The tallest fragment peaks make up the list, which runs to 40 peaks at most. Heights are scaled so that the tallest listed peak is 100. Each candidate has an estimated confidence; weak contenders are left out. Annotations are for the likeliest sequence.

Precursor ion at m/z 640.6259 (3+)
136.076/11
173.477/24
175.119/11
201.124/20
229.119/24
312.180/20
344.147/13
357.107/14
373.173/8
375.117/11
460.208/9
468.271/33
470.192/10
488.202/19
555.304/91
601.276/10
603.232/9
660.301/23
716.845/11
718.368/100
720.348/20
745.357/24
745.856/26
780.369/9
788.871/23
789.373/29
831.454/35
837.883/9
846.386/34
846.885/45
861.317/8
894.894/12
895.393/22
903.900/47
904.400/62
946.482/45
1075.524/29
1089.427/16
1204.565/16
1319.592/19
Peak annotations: 175.119: y1, 312.180: y2, 468.271: y4, 555.304: y5, 718.368: y6, 831.454: y7, 946.482: y8, 1075.524: y9, 1204.565: y10, 1319.592: y11, 660.301: y11++, 716.845: y12++, 745.357: y13++, 788.871: y14++, 846.386: y15++, 903.900: y16++, 229.119: b2, 344.147: b3, 488.202: b5, 1089.427: b10, 894.894: y16-H2O++, 895.393: y16-NH3++, 470.192: b5-H2O, 201.124: a2, 460.208: a5, 373.173: DSGL internal, 375.117: DDSG internal, 136.076: Y immonium, 745.856: y13++ iso1, 789.373: y14++ iso1, 846.885: y15++ iso1, 904.400: y16++ iso1
Sequence: IDDSGLDEEDLYSGVHR
Match confidence: 99%
Not ruled out: -
Calculated monoisotopic mass: 1918.8545 Da | Bond coverage: 15 of 16 | Protein match: Ataxin-2 (ath1, B6K0C3) | Location: 262-278 | Species: Schizosaccharomyces japonicus | Residues the ladder does not order: G14-V15

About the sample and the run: Organism of origin: Schizosaccharomyces japonicus. Experimental condition: material: vegetative cells; genotype: Pab2-TurboID fusion; treatment: bait: Pab2-TurboID proximity labeling; extract: streptavidin enrichment of biotinylated proteins. The protease here was trypsin. Instrument used: Orbitrap Fusion. Fragmentation used: HCD.